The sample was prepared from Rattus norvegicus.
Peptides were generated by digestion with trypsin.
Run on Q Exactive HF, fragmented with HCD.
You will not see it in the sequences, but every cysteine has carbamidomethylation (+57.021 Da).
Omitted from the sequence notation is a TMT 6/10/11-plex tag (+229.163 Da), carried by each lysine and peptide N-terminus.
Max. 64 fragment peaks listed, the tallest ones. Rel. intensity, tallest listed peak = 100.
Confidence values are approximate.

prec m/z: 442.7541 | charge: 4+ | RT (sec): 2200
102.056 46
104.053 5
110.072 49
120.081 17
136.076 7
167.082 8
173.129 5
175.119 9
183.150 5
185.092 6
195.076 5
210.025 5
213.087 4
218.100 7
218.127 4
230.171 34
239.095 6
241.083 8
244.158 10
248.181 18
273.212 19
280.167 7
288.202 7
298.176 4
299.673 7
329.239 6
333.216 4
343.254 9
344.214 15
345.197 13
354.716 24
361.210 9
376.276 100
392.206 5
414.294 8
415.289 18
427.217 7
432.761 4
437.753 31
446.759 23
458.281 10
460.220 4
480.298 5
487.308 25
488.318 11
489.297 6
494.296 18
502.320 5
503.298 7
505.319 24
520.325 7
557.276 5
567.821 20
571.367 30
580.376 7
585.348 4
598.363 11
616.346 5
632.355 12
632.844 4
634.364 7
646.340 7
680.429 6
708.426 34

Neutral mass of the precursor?
1766.987 Da, found by subtracting 1.00728 from the m/z and multiplying the difference by 4.

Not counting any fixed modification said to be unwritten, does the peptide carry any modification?
No reportable modification.

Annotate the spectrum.
376.276 y1
505.319 y2
634.364 y3
345.197 b1
458.281 b2
571.367 b3
708.426 b4
354.716 b4^2
446.759 b6^2
503.298 b7^2
567.821 b8^2
487.308 y2-H2O
244.158 y2-H2O^2
616.346 y3-H2O
437.753 b6-H2O^2
494.296 b7-H2O^2
680.429 a4
167.082 int(PS-H2O)
185.092 int(PS)
280.167 int(PSL-H2O)
298.176 int(PSL)
427.217 int(PSLE)
102.056 imm. E
110.072 imm. H
230.171 intact tag

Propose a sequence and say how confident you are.
DLLHPSLEEEK [0.99]